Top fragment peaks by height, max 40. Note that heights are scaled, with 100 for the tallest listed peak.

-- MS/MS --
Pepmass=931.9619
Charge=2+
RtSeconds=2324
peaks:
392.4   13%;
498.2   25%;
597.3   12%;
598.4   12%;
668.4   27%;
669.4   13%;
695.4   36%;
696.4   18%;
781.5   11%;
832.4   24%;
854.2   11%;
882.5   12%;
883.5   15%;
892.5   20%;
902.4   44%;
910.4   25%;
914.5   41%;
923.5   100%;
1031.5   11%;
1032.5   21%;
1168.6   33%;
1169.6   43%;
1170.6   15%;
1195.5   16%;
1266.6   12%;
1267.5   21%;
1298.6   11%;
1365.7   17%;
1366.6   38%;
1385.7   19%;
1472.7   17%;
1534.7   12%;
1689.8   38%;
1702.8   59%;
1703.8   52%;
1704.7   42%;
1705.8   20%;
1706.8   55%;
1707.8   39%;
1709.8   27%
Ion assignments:
498.2  y4
597.3  y5 +V
668.4  y6 +A
781.5  y7 +L
882.5  y8 +T
1031.5  y9 +C(+45.99)
1168.6  y10 +H
392.4  b1 +(+304.21)-S
695.4  b4 +SSE
832.4  b5 +H
1195.5  b8 +C(+45.99)TL
1266.6  b9 +A
1365.7  b10 +V
669.4  y6 isotope
696.4  b4 isotope
Top candidate: (+304.21)-SSSEHC(+45.99)TLAVSVHR (firm, 99%)
Theoretical neutral mass: 1861.9099 Da; Intensity explained: 26%; Bond coverage: 8 of 13; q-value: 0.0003; Taxon: Homo sapiens; Neutral mass: 1861.909 Da; Order not fixed by the main ion series: S2-E4, S11-R14

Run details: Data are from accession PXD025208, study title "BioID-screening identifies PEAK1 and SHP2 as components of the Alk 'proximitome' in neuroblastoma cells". Organism of origin: Homo sapiens. The sample: strain: neuroblastoma cell line expressing inducible ALK-BirA*; material: cells; extract: streptavidin pull-down of biotinylated proteins. Protein cleavage by trypsin. Instrument used: Orbitrap Fusion Lumos. Fragmentation used: CID. Fragment m/z values are accurate only to about 0.5.